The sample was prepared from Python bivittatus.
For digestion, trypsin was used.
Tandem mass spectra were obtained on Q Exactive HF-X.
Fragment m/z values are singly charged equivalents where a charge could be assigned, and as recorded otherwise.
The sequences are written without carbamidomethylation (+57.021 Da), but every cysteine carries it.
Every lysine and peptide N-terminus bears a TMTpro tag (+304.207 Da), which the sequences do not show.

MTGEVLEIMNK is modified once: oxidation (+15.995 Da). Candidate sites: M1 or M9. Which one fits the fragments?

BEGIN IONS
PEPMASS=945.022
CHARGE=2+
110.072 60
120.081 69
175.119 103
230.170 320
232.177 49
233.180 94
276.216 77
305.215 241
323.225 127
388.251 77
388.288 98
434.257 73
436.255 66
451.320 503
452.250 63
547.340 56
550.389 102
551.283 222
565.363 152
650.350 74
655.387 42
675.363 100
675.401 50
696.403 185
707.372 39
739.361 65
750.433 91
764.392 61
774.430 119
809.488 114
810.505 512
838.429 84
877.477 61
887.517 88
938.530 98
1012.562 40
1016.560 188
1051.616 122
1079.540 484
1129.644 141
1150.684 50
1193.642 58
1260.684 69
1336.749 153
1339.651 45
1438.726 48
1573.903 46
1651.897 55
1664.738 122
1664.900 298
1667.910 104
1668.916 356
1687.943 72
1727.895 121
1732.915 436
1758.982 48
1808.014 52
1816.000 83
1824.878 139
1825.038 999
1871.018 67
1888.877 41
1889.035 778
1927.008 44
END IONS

So it is M1: M[+15.9949]TGEVLEIMNK. The modification must be on M1, not on M9, to fit y3 at 696.403, y6 at 1051.616 and y9 at 1336.749.

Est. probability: 99%
Peak assignments:
| m/z | ion |
|---|---|
| 305.22 | intact tag |
| 451.32 | y1 |
| 452.25 | b1 |
| 565.36 | y2 |
| 675.36 | b4-CH4SO |
| 696.40 | y3 |
| 739.36 | b4 |
| 774.43 | b5-CH4SO |
| 809.49 | y4 |
| 838.43 | b5 |
| 887.52 | b6-CH4SO |
| 938.53 | y5 |
| 1016.56 | b7-CH4SO |
| 1051.62 | y6 |
| 1129.64 | b8-CH4SO |
| 1150.68 | y7 |
| 1193.64 | b8 |
| 1260.68 | b9-CH4SO |
| 1336.75 | y9 |
| 1438.73 | b10 |
| 1889.04 | parent |